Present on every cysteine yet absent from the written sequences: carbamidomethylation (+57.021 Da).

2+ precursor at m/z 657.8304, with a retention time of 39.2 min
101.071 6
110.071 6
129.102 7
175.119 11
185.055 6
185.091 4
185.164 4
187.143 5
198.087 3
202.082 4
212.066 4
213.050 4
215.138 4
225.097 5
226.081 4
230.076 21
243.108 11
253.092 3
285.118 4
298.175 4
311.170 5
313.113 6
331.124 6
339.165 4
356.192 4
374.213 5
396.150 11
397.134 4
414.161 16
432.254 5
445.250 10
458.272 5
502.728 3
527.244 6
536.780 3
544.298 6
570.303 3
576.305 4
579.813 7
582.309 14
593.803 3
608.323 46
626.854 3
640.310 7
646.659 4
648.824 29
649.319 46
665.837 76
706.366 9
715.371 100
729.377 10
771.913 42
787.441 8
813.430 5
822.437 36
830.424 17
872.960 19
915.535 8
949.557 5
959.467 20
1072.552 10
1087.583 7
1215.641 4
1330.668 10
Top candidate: QNIETFHAAQR
Est. probability: 99%
Next best: none found
Modifications: none | Formula: C56H87N19O18 | Error: -1.1 ppm | Backbone bonds with an ion: 9 of 10 | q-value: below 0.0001 | Order not fixed by the main ion series: A9-Q10
Marked peaks:
101.071 6 a1
110.071 6 imm. H
129.102 7 unknown
175.119 11 y1
185.055 6 unknown
185.091 4 unknown
185.164 4 unknown
187.143 5 unknown
198.087 3 unknown
202.082 4 unknown
212.066 4 unknown
213.050 4 unknown
215.138 4 unknown
225.097 5 b2-H2O
226.081 4 b2-NH3
230.076 21 unknown
243.108 11 b2
253.092 3 unknown
285.118 4 unknown
298.175 4 unknown
311.170 5 unknown
313.113 6 unknown
331.124 6 unknown
339.165 4 b3-NH3
356.192 4 b3
374.213 5 y3
396.150 11 unknown
397.134 4 unknown
414.161 16 unknown
432.254 5 unknown
445.250 10 y4
458.272 5 unknown
502.728 3 unknown
527.244 6 unknown
536.780 3 y9^2
544.298 6 unknown
570.303 3 unknown
576.305 4 unknown
579.813 7 unknown
582.309 14 y5
593.803 3 y10^2
608.323 46 unknown
626.854 3 unknown
640.310 7 unknown
646.659 4 unknown
648.824 29 p-H2O^2
649.319 46 p-NH3^2
665.837 76 unknown
706.366 9 unknown
715.371 100 unknown
729.377 10 y6
771.913 42 unknown
787.441 8 unknown
813.430 5 unknown
822.437 36 unknown
830.424 17 y7
872.960 19 unknown
915.535 8 unknown
949.557 5 unknown
959.467 20 y8
1072.552 10 y9
1087.583 7 unknown
1215.641 4 unknown
1330.668 10 unknown

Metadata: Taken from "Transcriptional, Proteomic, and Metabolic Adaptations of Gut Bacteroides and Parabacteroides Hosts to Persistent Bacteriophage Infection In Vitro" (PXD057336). The digestion used trypsin. Fragment spectra were generated by HCD and measured on Orbitrap Exploris 480.